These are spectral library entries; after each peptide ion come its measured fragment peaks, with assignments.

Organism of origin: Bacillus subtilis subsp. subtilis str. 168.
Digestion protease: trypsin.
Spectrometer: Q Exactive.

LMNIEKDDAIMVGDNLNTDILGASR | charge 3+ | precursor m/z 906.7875
(104.0533,47) immonium M
(120.0813,26)
(129.1027,23)
(130.0862,13)
(136.0761,17)
(147.0590,28)
(147.1127,14)
(153.0651,12)
(159.0772,17)
(175.1197,28) y(1)
(183.1490,34)
(189.0700,14)
(198.0876,48) internal GAS-18
(199.1810,18)
(203.1222,16)
(211.1436,18)
(216.0988,20) internal GAS
(217.1370,16) a(2)
(224.0415,18)
(227.1745,12)
(232.1662,11)
(245.1327,14) b(2)
(247.1091,16)
(262.1526,21) y(2)
(264.1352,31)
(271.1411,30)
(274.1202,13)
(276.1018,12)
(285.1188,17)
(292.1296,40)
(358.1703,20)
(359.1743,25) b(3)
(387.2008,12)
(389.2418,12)
(390.2083,41) y(4)
(405.2134,12)
(499.2795,18)
(503.2949,21) y(5)
(516.2714,15)
(616.3790,24) y(6)
(648.3208,11)
(821.3970,18) b(15)-18^2+
(832.4474,29) y(8)
(934.4813,17)
(946.5083,57) y(9)
(977.5203,12)
(1015.5248,12)
(1030.4929,20) b(9)
(1031.5331,100)
(1059.5699,12) y(10)
(1143.5688,41) b(10)
(1173.6174,12) y(11)
(1178.5868,14)
(1235.6218,62)
(1248.6581,12)
(1275.6038,13)
(1335.6993,15)
(1345.6688,44) y(13)
(1348.6923,20)
(1406.7260,16)
(1792.9406,31)
(2073.0364,24)
(2283.1665,71)
(2370.1941,15)
Reliability: near certain

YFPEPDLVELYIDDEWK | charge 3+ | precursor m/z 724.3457
(102.0554,9) immonium E
(119.0492,4)
(120.0812,24) immonium F
(129.1027,5) y(1)-18
(130.0863,5) y(1)-17
(136.0759,100) immonium Y
(147.0591,2)
(147.1130,8) y(1)
(159.0921,12) immonium W
(183.1124,2)
(185.0930,3) internal PD-28
(197.1293,4)
(199.1075,8) internal PE-28
(201.1234,4) internal DL-28
(213.0872,14) internal PD
(215.1394,5) internal EL-28
(227.1026,20) internal PE
(229.1171,8) internal DL
(231.0611,3) internal DD
(243.1344,5) internal EL
(249.1595,17) internal LY-28
(277.1544,4) internal LY
(283.1441,58) a(2)
(288.1699,2)
(311.1381,10) b(2)
(316.1671,3) y(2)-17
(324.1561,2) internal PEP
(326.1715,24) internal PDL
(333.1927,24) y(2)
(344.1463,2) internal IDD
(360.1024,8) internal DDE
(379.2381,2)
(397.2445,5)
(409.2078,2)
(425.2401,8) internal PDLV
(437.2027,3)
(439.1852,14) internal PEPD
(444.2249,6) y(3)-18
(454.3016,3)
(462.2357,4) y(3)
(473.1863,4) internal IDDE
(489.2375,3)
(526.2872,2)
(552.2708,14) internal PEPDL
(554.2805,7) internal PDLVE
(577.2610,10) y(4)
(623.3247,2)
(636.2766,2)
(651.3318,9) internal PEPDLV
(692.2888,27) y(5)
(780.3778,10)
(805.3729,35) y(6)
(862.3947,11) b(7)
(893.4600,3)
(961.4692,3) b(8)
(968.4385,37) y(7)
(970.4343,2)
(1081.5261,9) y(8)
(1082.5105,4)
(1090.5020,6) b(9)
(1192.5245,2)
(1210.5596,14) y(9)
(1309.6322,2) y(10)
(1537.6923,3)
Reliability: near certain